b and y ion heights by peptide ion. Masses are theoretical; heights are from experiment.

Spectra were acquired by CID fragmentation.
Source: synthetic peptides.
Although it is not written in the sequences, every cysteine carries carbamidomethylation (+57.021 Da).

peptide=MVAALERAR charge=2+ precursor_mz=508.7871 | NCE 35
* 175.1190:674 [y(1)]
* 231.1162:587 [b(2)]
* 246.1561:674 [y(2)]
* 266.1535:65 [y(4)^2]
* 302.1533:587 [b(3)]
* 322.6956:109 [y(5)^2]
* 358.2141:348 [y(6)^2]
* 373.1904:239 [b(4)]
* 386.2127:283 [b(7)^2]
* 393.7327:826 [y(7)^2]
* 402.2572:1000 [y(3)]
* 421.7313:152 [b(8)^2]
* 443.2669:696 [y(8)^2]
* 486.2745:587 [b(5)]
* 531.2997:283 [y(4)]
* 615.3171:217 [b(6)]
* 644.3839:413 [y(5)]
* 715.4210:304 [y(6)]
* 771.4182:630 [b(7)]
* 786.4581:630 [y(7)]
* 842.4553:783 [b(8)]
* 885.5265:65 [y(8)]

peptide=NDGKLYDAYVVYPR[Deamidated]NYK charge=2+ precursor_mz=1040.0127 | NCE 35
* 310.1761:40 [y(2)]
* 415.1936:110 [b(4)]
* 424.2191:400 [y(3)]
* 528.2776:130 [b(5)]
* 581.3042:30 [y(4)]
* 601.8138:30 [y(9)^2]
* 637.3324:30 [y(10)^2]
* 678.3569:730 [y(5)]
* 691.3409:190 [b(6)]
* 749.8643:20 [b(13)^2]
* 806.3679:500 [b(7)]
* 832.9196:70 [y(13)^2]
* 841.4203:1000 [y(6)]
* 877.4050:100 [b(8)]
* 885.4283:30 [b(15)^2]
* 896.9670:80 [y(14)^2]
* 925.4778:440 [y(15)^2]
* 940.4887:440 [y(7)]
* 966.9600:100 [b(16)^2]
* 982.9913:70 [y(16)^2]
* 1139.5367:500 [b(10)]
* 1202.6205:250 [y(9)]
* 1238.6052:940 [b(11)]
* 1273.6576:440 [y(10)]
* 1388.6844:250 [y(11)]
* 1401.6685:910 [b(12)]
* 1498.7213:60 [b(13)]
* 1551.7478:220 [y(12)]
* 1655.8064:30 [b(14)]
* 1664.8319:150 [y(13)]
* 1769.8494:20 [b(15)]

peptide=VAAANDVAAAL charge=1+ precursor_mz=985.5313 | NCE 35
* 542.2569:60 [b(6)]
* 641.3253:130 [b(7)]
* 712.3624:220 [b(8)]
* 744.3887:30 [y(8)]
* 783.3995:550 [b(9)]
* 815.4258:60 [y(9)]
* 854.4366:1000 [b(10)]

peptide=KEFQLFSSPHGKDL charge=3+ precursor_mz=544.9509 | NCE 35
* 247.1288:65 [y(2)]
* 258.1448:32 [b(2)]
* 285.1557:161 [y(5)^2]
* 333.6821:419 [y(6)^2]
* 375.2238:65 [y(3)]
* 377.1981:129 [y(7)^2]
* 397.2158:97 [b(6)^2]
* 405.2133:129 [b(3)]
* 420.7141:161 [y(8)^2]
* 432.2453:484 [y(4)]
* 440.7318:65 [b(7)^2]
* 484.2478:161 [b(8)^2]
* 494.2484:194 [y(9)^2]
* 533.2719:1000 [b(4)]
* 550.7904:32 [y(10)^2]
* 569.3042:290 [y(5)]
* 601.3036:194 [b(10)^2]
* 614.8196:161 [y(11)^2]
* 629.8144:258 [b(11)^2]
* 646.3559:516 [b(5)]
* 666.3569:581 [y(6)]
* 688.3539:742 [y(12)^2]
* 693.8619:323 [b(12)^2]
* 751.3754:1000 [b(13)^2]
* 752.8752:936 [y(13)^2]
* 753.3890:1000 [y(7)]
* 793.4243:161 [b(6)]
* 840.4210:484 [y(8)]
* 880.4564:97 [b(7)]
* 967.4883:129 [b(8)]
* 987.4894:194 [y(9)]
* 1100.5735:97 [y(10)]

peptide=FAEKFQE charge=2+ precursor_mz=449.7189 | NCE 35
* 148.0604:110 [y(1)]
* 219.1128:440 [b(2)]
* 276.1190:40 [y(2)]
* 312.1630:20 [b(5)^2]
* 340.6661:20 [y(5)^2]
* 348.1554:90 [b(3)]
* 376.1923:120 [b(6)^2]
* 423.1874:60 [y(3)]
* 476.2504:30 [b(4)]
* 551.2824:150 [y(4)]
* 623.3188:60 [b(5)]
* 680.3250:1000 [y(5)]
* 751.3621:550 [y(6)]

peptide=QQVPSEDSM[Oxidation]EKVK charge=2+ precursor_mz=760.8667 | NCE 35
* 356.1928:143 [b(3)]
* 583.2739:857 [y(10)^2]
* 632.8081:143 [y(11)^2]
* 737.3862:286 [y(6)]
* 1165.5405:1000 [y(10)]

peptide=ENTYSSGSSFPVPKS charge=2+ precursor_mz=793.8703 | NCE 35
* 244.0928:20 [b(2)]
* 331.1976:970 [y(3)]
* 345.1405:20 [b(3)]
* 430.2660:30 [y(4)]
* 508.2038:30 [b(4)]
* 527.3188:710 [y(5)]
* 595.2358:30 [b(5)]
* 672.3275:50 [y(13)^2]
* 674.3872:170 [y(6)]
* 682.2679:30 [b(6)]
* 729.3490:40 [y(14)^2]
* 739.2893:20 [b(7)]
* 741.3490:60 [b(14)^2]
* 761.4192:100 [y(7)]
* 826.3214:20 [b(8)]
* 848.4512:70 [y(8)]
* 905.4727:180 [y(9)]
* 913.3534:50 [b(9)]
* 992.5048:220 [y(10)]
* 1060.4218:240 [b(10)]
* 1079.5367:350 [y(11)]
* 1242.6001:90 [y(12)]
* 1256.5430:1000 [b(12)]
* 1343.6478:60 [y(13)]
* 1353.5957:20 [b(13)]

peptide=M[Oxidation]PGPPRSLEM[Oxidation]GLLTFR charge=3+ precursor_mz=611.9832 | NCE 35
* 245.0954:120 [b(2)]
* 302.1169:50 [b(3)]
* 322.1874:30 [y(2)]
* 325.2052:30 [y(5)^2]
* 370.1814:20 [b(7)^2]
* 399.1697:20 [b(4)]
* 423.2350:120 [y(3)]
* 426.7234:10 [b(8)^2]
* 427.2336:40 [y(7)^2]
* 491.7549:60 [y(8)^2]
* 496.2224:20 [b(5)]
* 536.3191:240 [y(4)]
* 548.2970:40 [y(9)^2]
* 564.7625:80 [b(10)^2]
* 591.8130:250 [y(10)^2]
* 593.2732:200 [b(11)^2]
* 649.4032:80 [y(5)]
* 652.3235:20 [b(6)]
* 669.8635:30 [y(11)^2]
* 706.4246:120 [y(6)]
* 718.3900:140 [y(12)^2]
* 739.3556:50 [b(7)]
* 756.8811:20 [b(14)^2]
* 766.9163:710 [y(13)^2]
* 795.4271:1000 [y(14)^2]
* 830.4153:20 [b(15)^2]
* 843.9534:280 [y(15)^2]
* 852.4396:30 [b(8)]
* 853.4600:70 [y(7)]
* 981.4822:20 [b(9)]
* 982.5026:30 [y(8)]

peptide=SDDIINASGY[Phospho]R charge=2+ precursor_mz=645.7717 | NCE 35
* 203.0663:20 [b(2)]
* 317.1233:10 [y(5)^2]
* 318.0932:240 [b(3)]
* 374.1447:20 [y(6)^2]
* 418.1486:70 [y(2)]
* 430.6867:70 [y(7)^2]
* 431.1772:360 [b(4)]
* 475.1701:270 [y(3)]
* 487.2288:30 [y(8)^2]
* 544.2613:440 [b(5)]
* 562.2021:580 [y(4)]
* 602.2557:110 [y(10)^2]
* 633.2392:350 [y(5)]
* 658.3043:60 [b(6)]
* 729.3414:250 [b(7)]
* 747.2822:1000 [y(6)]
* 816.3734:130 [b(8)]
* 860.3662:640 [y(7)]
* 873.3948:30 [b(9)]
* 973.4503:70 [y(8)]
* 1088.4772:50 [y(9)]
* 1116.4246:50 [b(10)]

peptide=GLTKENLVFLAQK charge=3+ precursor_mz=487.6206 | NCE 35
* 147.1128:20 [y(1)]
* 171.1128:50 [b(2)]
* 200.6314:20 [b(4)^2]
* 230.1499:30 [y(4)^2]
* 272.1605:30 [b(3)]
* 275.1714:40 [y(2)]
* 303.6841:420 [y(5)^2]
* 322.1741:10 [b(6)^2]
* 346.2085:340 [y(3)]
* 353.2183:210 [y(6)^2]
* 378.7162:150 [b(7)^2]
* 400.2554:10 [b(4)]
* 409.7604:110 [y(7)^2]
* 428.2504:620 [b(8)^2]
* 459.2926:360 [y(4)]
* 466.7818:30 [y(8)^2]
* 501.7846:80 [b(9)^2]
* 531.3031:10 [y(9)^2]
* 558.3266:130 [b(10)^2]
* 593.8452:60 [b(11)^2]
* 595.3506:90 [y(10)^2]
* 606.3610:1000 [y(5)]
* 643.3409:50 [b(6)]
* 645.8745:860 [y(11)^2]
* 657.8745:100 [b(12)^2]
* 705.4294:200 [y(6)]
* 756.4250:130 [b(7)]
* 818.5134:10 [y(7)]
* 855.4935:120 [b(8)]
* 1002.5618:20 [b(9)]